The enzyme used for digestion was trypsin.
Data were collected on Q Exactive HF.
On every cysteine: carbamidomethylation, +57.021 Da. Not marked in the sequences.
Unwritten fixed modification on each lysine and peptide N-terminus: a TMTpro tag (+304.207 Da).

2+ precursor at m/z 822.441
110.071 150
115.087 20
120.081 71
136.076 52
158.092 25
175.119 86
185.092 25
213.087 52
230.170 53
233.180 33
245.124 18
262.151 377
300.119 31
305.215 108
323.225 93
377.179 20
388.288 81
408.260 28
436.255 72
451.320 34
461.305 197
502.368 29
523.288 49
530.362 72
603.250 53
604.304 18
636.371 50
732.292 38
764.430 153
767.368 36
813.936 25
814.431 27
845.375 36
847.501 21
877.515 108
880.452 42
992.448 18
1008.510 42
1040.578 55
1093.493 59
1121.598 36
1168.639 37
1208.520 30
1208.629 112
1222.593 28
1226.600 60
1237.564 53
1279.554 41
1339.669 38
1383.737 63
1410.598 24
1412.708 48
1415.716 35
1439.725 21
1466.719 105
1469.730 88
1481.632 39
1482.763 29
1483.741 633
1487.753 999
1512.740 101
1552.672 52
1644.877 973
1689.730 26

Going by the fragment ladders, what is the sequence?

The neutral mass is 1642.867 Da for the 2+ precursor at m/z 822.441.

The y-ion series, read from the C-terminus, with a start of 19.018 (water plus a proton):
y1 175.119: +156.101 = R
y2 262.151: +87.032 = S
y3 377.179: +115.028 = D
y5 604.304: +227.125 = a gap that may be A + R, or L/I + N, or Q + V (this step gives no order)
y6 767.368: +163.064 = Y
y7 880.452: +113.084 = L/I
y8 1008.510: +128.058 = Q
y9 1121.598: +113.088 = L/I
y10 1208.629: +87.031 = S
MH+ exceeds the last y ion by 435.25, corresponding to M with the terminal +304.21

Starting from a proton (1.007), the b series reads from the N-terminus:
b1 436.255: +435.248 = M with the terminal +304.21
b2 523.288: +87.033 = S
b3 636.371: +113.083 = L/I
b4 764.430: +128.059 = Q
b5 877.515: +113.085 = L/I
b6 1040.578: +163.063 = Y
b7 1168.639: +128.061 = Q

Joining the ladders at b 1168.639 and y 377.179: 99.06 = V

The matching peptide is MSLQLYQVDSR; 1642.867 Da is its calculated mass. These steps cannot tell L from I.

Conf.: near certain
Peak labels: [(136.076, "immonium Y"), (158.092, "y1-NH3"), (175.119, "y1"), (245.124, "y2-NH3"), (262.151, "y2"), (305.215, "cleaved tag"), (377.179, "y3"), (408.260, "a1"), (436.255, "b1"), (523.288, "b2"), (604.304, "y5"), (636.371, "b3"), (764.430, "b4"), (767.368, "y6"), (813.936, "parent-NH3^2+"), (814.431, "parent-NH3^2+ iso1"), (877.515, "b5"), (880.452, "y7"), (1008.510, "y8"), (1040.578, "b6"), (1121.598, "y9"), (1168.639, "b7"), (1208.629, "y10")]